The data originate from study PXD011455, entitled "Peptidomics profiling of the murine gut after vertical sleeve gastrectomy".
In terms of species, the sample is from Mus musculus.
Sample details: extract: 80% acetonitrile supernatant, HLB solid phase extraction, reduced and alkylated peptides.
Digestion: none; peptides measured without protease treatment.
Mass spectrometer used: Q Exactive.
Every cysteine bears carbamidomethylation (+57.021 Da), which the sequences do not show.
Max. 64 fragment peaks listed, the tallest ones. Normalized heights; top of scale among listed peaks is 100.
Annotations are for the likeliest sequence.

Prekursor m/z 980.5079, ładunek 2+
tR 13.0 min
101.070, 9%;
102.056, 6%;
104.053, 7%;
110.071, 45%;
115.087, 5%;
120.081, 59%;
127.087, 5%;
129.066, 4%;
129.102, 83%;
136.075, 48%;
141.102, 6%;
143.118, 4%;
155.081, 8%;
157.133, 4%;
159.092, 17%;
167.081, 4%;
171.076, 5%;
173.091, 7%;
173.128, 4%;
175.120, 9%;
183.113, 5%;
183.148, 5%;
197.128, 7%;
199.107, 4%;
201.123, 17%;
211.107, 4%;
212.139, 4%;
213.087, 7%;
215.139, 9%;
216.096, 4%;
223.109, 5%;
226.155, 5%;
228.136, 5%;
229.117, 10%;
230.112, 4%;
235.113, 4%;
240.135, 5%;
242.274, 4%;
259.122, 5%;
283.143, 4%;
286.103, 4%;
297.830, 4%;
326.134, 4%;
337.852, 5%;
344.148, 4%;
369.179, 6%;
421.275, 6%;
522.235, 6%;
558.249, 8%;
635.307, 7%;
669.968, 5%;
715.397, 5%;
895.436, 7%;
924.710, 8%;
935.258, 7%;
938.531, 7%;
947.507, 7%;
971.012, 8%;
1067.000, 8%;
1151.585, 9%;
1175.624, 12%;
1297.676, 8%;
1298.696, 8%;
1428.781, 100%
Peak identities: y1 175.120, y4 522.235, y5 635.307, y10 1175.624, y13 1428.781, b2 229.117, b3 344.148, b2-H2O 211.107, b3-H2O 326.134, a1 102.056, a2 201.123, M immonium 104.053
Putative IDs:
1. EVDSTPGVDLAKILSEMR (0.90)
Modified residues: none
Formula: C83H142N22O30S
Theoretical neutral mass: 1958.9983 Da
Mass error: +1.5 ppm
Share of listed intensity explained: 26%
Measured neutral mass: 1959.001 Da
Residues the ladder does not order: E1-V2, S4-T5, P6-V8, D9-I13, S15-M17